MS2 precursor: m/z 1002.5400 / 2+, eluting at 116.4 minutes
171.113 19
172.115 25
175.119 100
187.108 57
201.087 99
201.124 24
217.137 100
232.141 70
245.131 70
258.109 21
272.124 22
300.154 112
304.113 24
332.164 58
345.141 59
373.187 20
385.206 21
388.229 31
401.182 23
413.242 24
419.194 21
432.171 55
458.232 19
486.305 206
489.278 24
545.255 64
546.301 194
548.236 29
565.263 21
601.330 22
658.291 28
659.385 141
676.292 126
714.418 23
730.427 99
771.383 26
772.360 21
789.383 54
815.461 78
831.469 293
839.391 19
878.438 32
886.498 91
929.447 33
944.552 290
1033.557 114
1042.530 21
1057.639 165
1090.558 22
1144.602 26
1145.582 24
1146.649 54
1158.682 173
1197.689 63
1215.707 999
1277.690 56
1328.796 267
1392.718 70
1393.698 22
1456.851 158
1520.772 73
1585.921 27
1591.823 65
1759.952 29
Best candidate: MLSSEQIGTLITALGTGVGR (99%)
Molecular formula: C85H150N24O29S; Calculated monoisotopic mass: 2003.0721 Da; Precursor mass error: -3.3 ppm; Intensity explained: 72%; Bond coverage: 17 of 19; From protein: DNA gyrase subunit B (gyrB_2, A0A9W6GW22); Order not fixed by the main ion series: M1-L2, G17-V18
Fragment ions:
171.113 19 int IG
172.115 25 none
175.119 100 y1
187.108 57 none
201.087 99 none
201.124 24 int LS
217.137 100 a2
232.141 70 y2
245.131 70 b2
258.109 21 int EQ
272.124 22 none
300.154 112 none
304.113 24 int SSE
332.164 58 b3
345.141 59 int SEQ
373.187 20 none
385.206 21 none
388.229 31 y4
401.182 23 b4-18
413.242 24 none
419.194 21 b4
432.171 55 int SSEQ
458.232 19 none
486.305 206 none
489.278 24 y5
545.255 64 none
546.301 194 y6
548.236 29 b5
565.263 21 none
601.330 22 none
658.291 28 b6-18
659.385 141 y7
676.292 126 b6
714.418 23 none
730.427 99 y8
771.383 26 none
772.360 21 b7-17
789.383 54 b7
815.461 78 none
831.469 293 y9
839.391 19 none
878.438 32 none
886.498 91 none
929.447 33 b9-18
944.552 290 y10
1033.557 114 none
1042.530 21 b10-18
1057.639 165 y11
1090.558 22 none
1144.602 26 none
1145.582 24 none
1146.649 54 none
1158.682 173 y12
1197.689 63 y13-18
1215.707 999 y13
1277.690 56 none
1328.796 267 y14
1392.718 70 none
1393.698 22 none
1456.851 158 y15
1520.772 73 none
1585.921 27 none
1591.823 65 none
1759.952 29 y18

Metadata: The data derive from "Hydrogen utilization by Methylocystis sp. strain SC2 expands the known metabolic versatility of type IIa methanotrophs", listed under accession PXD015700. Sampled organism(s): Methylocystis hydrogenophila. Conditions of this sample: strain: SC2; material: cells. The enzyme used for digestion was trypsin. For these measurements the instrument was Q Exactive.